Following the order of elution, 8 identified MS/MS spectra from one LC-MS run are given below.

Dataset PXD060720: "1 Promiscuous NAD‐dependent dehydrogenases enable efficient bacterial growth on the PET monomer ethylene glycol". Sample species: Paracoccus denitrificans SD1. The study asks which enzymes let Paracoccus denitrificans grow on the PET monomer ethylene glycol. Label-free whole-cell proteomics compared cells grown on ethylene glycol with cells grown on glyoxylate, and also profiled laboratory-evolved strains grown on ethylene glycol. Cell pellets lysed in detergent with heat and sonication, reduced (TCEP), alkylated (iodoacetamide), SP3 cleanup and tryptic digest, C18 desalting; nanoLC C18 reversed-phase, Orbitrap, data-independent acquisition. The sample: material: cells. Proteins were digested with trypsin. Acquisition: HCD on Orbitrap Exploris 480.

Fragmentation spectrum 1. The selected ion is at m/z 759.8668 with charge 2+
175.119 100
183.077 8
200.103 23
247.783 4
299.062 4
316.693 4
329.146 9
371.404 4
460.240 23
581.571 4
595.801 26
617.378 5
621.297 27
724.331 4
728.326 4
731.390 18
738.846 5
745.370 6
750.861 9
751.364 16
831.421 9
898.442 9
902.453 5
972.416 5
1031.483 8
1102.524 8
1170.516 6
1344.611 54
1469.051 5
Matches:
1. AQEAAEAARPYADR (prob. 0.90)
Fragment matches:
y1	175.119
b13	1344.611
y5	621.297
y11^2	595.801
y8^2	460.240
b2	200.103
p-NH3^2	751.364
b3	329.146
y7-NH3	831.421
p-H2O^2	750.861
b9	898.442
y10-NH3	1102.524
b2-NH3	183.077
y9-NH3	1031.483
y8-NH3	902.453
b8-H2O	724.331

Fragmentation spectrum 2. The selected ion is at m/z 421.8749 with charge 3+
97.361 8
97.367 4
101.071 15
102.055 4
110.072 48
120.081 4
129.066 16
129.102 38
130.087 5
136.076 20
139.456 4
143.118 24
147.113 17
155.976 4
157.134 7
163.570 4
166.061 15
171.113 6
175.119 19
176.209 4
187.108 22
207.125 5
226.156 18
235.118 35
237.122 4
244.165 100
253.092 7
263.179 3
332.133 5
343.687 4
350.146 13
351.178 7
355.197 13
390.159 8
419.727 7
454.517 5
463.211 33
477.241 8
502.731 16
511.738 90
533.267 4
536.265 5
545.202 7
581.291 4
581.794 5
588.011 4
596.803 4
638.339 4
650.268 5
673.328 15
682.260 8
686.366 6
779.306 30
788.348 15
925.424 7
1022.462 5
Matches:
1. AGIPHDHYEPK (prob. 0.99)
Fragment matches:
y2	244.165
y8^2	511.738
immonium H	110.072
y1-H2O	129.102
int(PH)	235.118
y7^2	463.211
int(PHDHYE)	779.306
int(GI-CO)	143.118
y3^2	187.108
immonium Y	136.076
y2-H2O	226.156
y1	147.113
y8-H2O^2	502.731
b2	129.066
y5	673.328
a2	101.071
y6	788.348
int(PHD)	350.146
y3-H2O	355.197
y7	925.424
int(DHYE)	545.202
int(HD)	253.092
int(GI)	171.113
y8	1022.462
int(PH-CO)	207.125
y1-NH3	130.087
int(PHDHY)	650.268
y4	536.265
immonium E	102.055

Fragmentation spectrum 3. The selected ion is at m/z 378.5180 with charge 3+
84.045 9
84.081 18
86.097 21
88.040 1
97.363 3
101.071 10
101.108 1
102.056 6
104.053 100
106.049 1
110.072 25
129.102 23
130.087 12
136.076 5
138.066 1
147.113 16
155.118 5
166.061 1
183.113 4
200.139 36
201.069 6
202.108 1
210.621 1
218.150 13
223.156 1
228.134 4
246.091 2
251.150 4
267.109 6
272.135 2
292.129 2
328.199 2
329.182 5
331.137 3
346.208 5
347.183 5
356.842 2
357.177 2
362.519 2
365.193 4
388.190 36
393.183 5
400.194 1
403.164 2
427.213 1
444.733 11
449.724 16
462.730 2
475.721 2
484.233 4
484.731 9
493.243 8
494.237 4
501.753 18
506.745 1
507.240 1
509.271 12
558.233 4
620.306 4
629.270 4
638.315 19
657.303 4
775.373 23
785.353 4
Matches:
1. MNIHEYQAK (prob. 0.99)
Fragment matches:
immonium M	104.053
y2-H2O	200.139
y6^2	388.190
immonium H	110.072
y1-H2O	129.102
y6	775.373
immonium L/I	86.097
y5	638.315
y8^2	501.753
immonium K-NH3	84.081
y1	147.113
y2	218.150
y4	509.271
y1-NH3	130.087
y7^2	444.733
immonium Q	101.071
immonium E-H2O	84.045
y8-NH3^2	493.243
int(HE)	267.109
immonium E	102.056
immonium Y	136.076
y3	346.208
y3-NH3	329.182
int(NI)	228.134
int(NIH)	365.193
int(HEYQ)	558.233
int(NIHE)	494.237
y5-H2O	620.306
int(IH)	251.150
int(YQ)	292.129
y3-H2O	328.199
b2	246.091
immonium K	101.108
int(IH-CO)	223.156

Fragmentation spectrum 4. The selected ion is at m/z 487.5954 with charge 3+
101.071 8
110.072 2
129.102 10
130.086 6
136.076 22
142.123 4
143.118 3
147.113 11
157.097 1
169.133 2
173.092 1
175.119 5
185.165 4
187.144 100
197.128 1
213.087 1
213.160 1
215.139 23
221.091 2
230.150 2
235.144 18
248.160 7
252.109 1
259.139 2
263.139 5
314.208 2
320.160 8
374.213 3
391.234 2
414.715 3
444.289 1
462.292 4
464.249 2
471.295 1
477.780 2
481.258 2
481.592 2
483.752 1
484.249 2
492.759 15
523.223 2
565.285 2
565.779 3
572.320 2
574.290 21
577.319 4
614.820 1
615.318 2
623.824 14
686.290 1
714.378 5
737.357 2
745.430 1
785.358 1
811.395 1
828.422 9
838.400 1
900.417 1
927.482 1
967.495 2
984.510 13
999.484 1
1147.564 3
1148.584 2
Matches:
1. TIVYGVNHDTLTK (prob. 0.99)
Fragment matches:
a2	187.144
b2	215.139
immonium Y	136.076
y10^2	574.290
int(VY-CO)	235.144
y9^2	492.759
y11^2	623.824
y9	984.510
y1	147.113
y1-H2O	129.102
y7	828.422
int(VYG)	320.160
y2	248.160
y1-NH3	130.086
int(VY)	263.139
y6	714.378
int(IV-CO)	185.165
y4	462.292
y5	577.319
y10	1147.564
y7^2	414.715
y10-NH3^2	565.779
y8^2	464.249
p-H2O^3	481.592
y11-NH3^2	615.318
int(YG)	221.091
immonium H	110.072
y9-NH3^2	484.249
b3	314.208
y10-H2O^2	565.285
y2-H2O	230.150
int(IV)	213.160
b9	999.484
b2-H2O	197.128
y7-NH3	811.395
y8	927.482
y9-H2O^2	483.752
int(NH)	252.109
y11-H2O^2	614.820
int(GV)	157.097

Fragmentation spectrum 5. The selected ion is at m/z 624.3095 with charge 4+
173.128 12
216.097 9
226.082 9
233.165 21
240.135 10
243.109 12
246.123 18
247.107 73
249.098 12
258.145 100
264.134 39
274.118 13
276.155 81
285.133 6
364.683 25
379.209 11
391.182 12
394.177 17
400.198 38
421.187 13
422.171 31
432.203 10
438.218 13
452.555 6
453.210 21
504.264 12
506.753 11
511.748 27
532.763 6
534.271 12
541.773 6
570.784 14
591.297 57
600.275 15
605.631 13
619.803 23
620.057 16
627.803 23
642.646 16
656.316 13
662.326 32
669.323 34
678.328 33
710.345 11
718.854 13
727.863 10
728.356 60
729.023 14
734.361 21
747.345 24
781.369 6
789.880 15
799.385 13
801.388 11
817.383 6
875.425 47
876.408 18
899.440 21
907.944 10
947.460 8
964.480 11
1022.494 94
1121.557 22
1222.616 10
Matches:
1. QYFLQHVNQNTVFFHSLDEK (prob. 0.99)
Fragment matches:
y2-H2O	258.145
y8	1022.494
y2	276.155
y6	728.356
y5	591.297
y7	875.425
a2	264.134
b6-H2O^2	400.198
b11-H2O^2	678.328
b5-H2O	662.326
b3-NH3	422.171
y8^2	511.748
y6^2	364.683
b10-H2O^2	627.803
p-H2O^4	619.803
y9	1121.557
int(HSLD)	453.210
b7-NH3	899.440
p-NH3^4	620.057
y13^2	789.880
b9-H2O^2	570.784
b2-H2O	274.118
b6-H2O	799.385
y15^3	605.631
y7^2	438.218
b3-H2O	421.187
y3	391.182
int(NQ)	243.109
y4	504.264
b4-H2O	534.271
b8-H2O^2	506.753
b13-H2O^2	801.388
int(LQH)	379.209
y6-H2O	710.345
y15^2	907.944
b12-H2O^2	727.863
int(FFH)	432.203
y10	1222.616
int(NT)	216.097
int(FH)	285.133
y13-NH3^2	781.369

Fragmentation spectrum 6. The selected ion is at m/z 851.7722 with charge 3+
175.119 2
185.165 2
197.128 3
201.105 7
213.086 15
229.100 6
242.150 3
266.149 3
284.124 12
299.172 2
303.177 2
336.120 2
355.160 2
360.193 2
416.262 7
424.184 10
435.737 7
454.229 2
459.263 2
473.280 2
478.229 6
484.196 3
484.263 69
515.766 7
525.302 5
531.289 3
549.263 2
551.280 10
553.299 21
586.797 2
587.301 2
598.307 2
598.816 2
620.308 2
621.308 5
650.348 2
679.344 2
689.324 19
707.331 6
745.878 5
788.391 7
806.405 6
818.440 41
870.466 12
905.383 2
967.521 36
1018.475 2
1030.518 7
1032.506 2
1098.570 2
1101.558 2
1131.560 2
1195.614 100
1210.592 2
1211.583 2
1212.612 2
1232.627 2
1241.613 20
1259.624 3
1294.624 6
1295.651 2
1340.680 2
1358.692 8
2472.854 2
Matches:
1. VPDLGAPPAPDAASVPMPPLEDIQR (prob. 0.98)
Fragment matches:
y10	1195.614
y8^2	484.263
b9	818.440
y8	967.521
b6	553.299
b14-H2O	1241.613
int(PD)	213.086
int(APD)	284.124
y7	870.466
int(PDLGAP)	551.280
b15	1358.692
y7^2	435.737
b11	1030.518
int(PM-CO)	201.105
y3	416.262
int(PPAPD)	478.229
int(PM)	229.100
a6	525.302
y4^2	266.149
y4	531.289
int(IQ)	242.150
b2	197.128
b14	1259.624
y1	175.119
b12	1101.558
int(PPAPDA)	549.263
y9	1098.570
y10^2	598.307
b15-H2O	1340.680
int(APDA)	355.160
int(PDLGA)	454.229
y2	303.177
b7	650.348

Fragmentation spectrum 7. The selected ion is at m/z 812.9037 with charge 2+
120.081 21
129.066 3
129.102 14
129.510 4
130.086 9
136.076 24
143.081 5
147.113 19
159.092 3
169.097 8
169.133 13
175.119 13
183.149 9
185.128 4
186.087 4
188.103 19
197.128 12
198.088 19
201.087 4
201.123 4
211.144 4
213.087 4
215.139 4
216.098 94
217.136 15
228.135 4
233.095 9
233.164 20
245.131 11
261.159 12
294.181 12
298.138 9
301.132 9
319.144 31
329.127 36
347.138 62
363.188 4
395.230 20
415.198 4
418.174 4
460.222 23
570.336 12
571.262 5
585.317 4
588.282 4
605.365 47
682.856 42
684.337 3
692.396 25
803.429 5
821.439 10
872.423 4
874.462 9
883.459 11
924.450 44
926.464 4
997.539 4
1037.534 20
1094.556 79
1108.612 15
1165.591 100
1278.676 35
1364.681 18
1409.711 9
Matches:
1. NTMIAGLCESPLTFK (prob. 0.90)
Fragment matches:
y11	1165.591
b2	216.098
y10	1094.556
b3	347.138
y5	605.365
y8	924.450
b3-H2O	329.127
y12	1278.676
a3	319.144
y6	692.396
b4	460.222
immonium F	120.081
y3	395.230
y9	1037.534
a2	188.103
b2-H2O	198.088
y1	147.113
int(MI-CO)	217.136
y1-H2O	129.102
int(LT-H2O)	197.128
y2	294.181
int(MI)	245.131
y7	821.439
y1-NH3	130.086
y13	1409.711
int(TM)	233.095
int(PL-CO)	183.149
y7-H2O	803.429
int(PL)	211.144
int(LT)	215.139
b6	588.282
int(IA)	185.128
b7-NH3	684.337
int(AG)	129.066

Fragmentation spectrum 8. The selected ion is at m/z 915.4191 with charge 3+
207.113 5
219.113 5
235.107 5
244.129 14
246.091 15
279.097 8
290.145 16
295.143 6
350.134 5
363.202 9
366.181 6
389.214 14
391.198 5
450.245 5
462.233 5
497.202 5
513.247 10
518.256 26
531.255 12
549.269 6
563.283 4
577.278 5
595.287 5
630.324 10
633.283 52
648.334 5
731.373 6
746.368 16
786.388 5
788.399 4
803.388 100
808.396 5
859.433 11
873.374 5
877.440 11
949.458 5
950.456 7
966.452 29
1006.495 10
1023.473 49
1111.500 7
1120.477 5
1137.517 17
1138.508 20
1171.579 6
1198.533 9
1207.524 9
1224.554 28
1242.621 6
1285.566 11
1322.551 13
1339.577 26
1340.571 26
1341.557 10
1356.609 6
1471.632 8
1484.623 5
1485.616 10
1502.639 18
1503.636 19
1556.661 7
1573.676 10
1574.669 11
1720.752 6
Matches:
1. SVGFSAVTGAFFAYDSNGYGIDEVDR (prob. 0.99)
Fragment matches:
y7	803.388
y5	633.283
y9	1023.473
y8	966.452
y11	1224.554
y12 13C	1340.571
y4	518.256
y12	1339.577
y13 13C	1503.636
y13	1502.639
y10	1137.517
y6	746.368
y2	290.145
b3	244.129
y3	389.214
y12-NH3	1322.551
b6-H2O	531.255
y14 13C	1574.669
b10	877.440
b10-H2O	859.433
y14	1573.676
b11-H2O	1006.495
y13-NH3	1485.616
b7-H2O	630.324
y11-NH3	1207.524
a4	363.202
int(YD)	279.097
y14-NH3	1556.661
y15	1720.752
int(AFF)	366.181
b12	1171.579
b6	549.269
int(FF)	295.143
b8-H2O	731.373
b13	1242.621
int(AF)	219.113
int(FAYD)	497.202
int(AYD)	350.134
b7	648.334
int(FS)	235.107
y13-H2O	1484.623
int(FS-CO)	207.113
b4	391.198
b9-H2O	788.399